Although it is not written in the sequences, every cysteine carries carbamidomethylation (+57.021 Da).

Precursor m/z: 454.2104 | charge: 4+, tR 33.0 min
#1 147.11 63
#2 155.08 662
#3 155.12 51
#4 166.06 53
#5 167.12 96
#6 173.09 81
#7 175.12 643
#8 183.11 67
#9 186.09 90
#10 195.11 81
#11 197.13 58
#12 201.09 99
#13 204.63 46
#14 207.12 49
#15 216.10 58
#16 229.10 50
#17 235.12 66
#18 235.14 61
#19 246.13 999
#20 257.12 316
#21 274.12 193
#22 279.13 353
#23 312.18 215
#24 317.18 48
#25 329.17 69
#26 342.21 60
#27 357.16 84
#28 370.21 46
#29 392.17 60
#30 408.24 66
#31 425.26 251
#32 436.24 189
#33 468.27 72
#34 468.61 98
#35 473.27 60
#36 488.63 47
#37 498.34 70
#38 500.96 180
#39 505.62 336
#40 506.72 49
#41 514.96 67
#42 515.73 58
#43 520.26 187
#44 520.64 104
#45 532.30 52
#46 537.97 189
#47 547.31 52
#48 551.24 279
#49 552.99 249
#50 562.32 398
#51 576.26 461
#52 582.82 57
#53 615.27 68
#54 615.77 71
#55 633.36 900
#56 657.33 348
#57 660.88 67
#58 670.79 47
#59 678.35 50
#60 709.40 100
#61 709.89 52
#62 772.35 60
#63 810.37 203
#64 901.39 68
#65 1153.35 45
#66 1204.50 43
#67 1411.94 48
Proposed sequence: AGQLSQGAAEEDHGCRK
Confidence: firm
Not ruled out: none found
Mods: only the fixed ones; Calculated mass: 1812.8173 Da; Precursor mass error: -2.6 ppm; Intensity explained: 17%; Cleavages seen: 10 of 16; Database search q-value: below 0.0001; Species: Homo sapiens
What each peak is:
* 147.11 = y1
* 257.12 = b3
* 329.17 = y5^2
* 342.21 = a4
* 370.21 = b4
* 506.72 = y8-18^2
* 515.73 = y8^2
* 520.26 = y4
* 551.24 = y9^2
* 615.27 = y11^2
* 615.77 = y11^2 isotope
* 657.33 = y5
* 670.79 = y12-17^2
* 772.35 = y6
* 901.39 = y7

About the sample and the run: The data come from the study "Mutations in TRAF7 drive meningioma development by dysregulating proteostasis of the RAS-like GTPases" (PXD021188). The sample was obtained from Homo sapiens. Recorded for this sample: material: primary meningeal cells; extract: tryptic digest, total proteome. Enzyme: trypsin. The mass spectrometer used for acquisition was Q Exactive HF.